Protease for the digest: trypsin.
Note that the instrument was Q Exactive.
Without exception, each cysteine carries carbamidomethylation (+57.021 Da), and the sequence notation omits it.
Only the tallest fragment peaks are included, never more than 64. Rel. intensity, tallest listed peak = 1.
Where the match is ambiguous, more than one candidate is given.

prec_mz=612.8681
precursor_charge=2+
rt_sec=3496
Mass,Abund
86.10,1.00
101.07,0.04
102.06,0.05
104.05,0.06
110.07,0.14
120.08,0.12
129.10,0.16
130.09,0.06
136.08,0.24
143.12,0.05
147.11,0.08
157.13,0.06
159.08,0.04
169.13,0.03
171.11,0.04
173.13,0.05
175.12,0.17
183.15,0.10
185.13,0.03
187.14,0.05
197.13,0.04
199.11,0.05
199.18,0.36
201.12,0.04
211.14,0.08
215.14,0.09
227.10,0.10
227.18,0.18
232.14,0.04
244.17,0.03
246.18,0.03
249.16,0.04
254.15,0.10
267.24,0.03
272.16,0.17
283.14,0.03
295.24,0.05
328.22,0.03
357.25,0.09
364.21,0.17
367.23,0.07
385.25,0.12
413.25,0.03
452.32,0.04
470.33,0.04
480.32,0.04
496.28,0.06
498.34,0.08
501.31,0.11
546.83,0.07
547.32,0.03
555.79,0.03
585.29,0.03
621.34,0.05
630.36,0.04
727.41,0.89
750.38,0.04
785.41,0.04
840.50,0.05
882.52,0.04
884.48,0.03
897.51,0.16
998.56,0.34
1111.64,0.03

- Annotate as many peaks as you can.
  175.12 y1
501.31 y5
630.36 y6
727.41 y7
364.21 y7²⁺
840.50 y8
897.51 y9
998.56 y10
1111.64 y11
227.18 b2
328.22 b3
385.25 b4
547.32 y11-H2O²⁺
367.23 b4-H2O
480.32 b5-H2O
199.18 a2
357.25 a4
143.12 int GL-CO
159.08 int TG
171.11 int GL
183.15 int LP-CO
187.14 int LT-CO
197.13 int LT-H2O
199.11 int PE-CO
211.14 int LP
215.14 int LT
227.10 int PE
254.15 int LTG-H2O
272.16 int LTG
86.10 imm(L/I)
102.06 imm(E)

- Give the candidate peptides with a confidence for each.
  ILTGLPEGAVVR (very strong, 99%)

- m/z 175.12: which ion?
  m/z 175.12 is assigned as y1, that is, the last residue (R), charge 1+.

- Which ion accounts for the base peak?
  That peak, m/z 86.10, is imm(L/I): the immonium ion of leucine or isoleucine.

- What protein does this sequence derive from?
  Molybdopterin-binding domain protein (MXAN_3437, Q1D6T9), residues 233 to 244.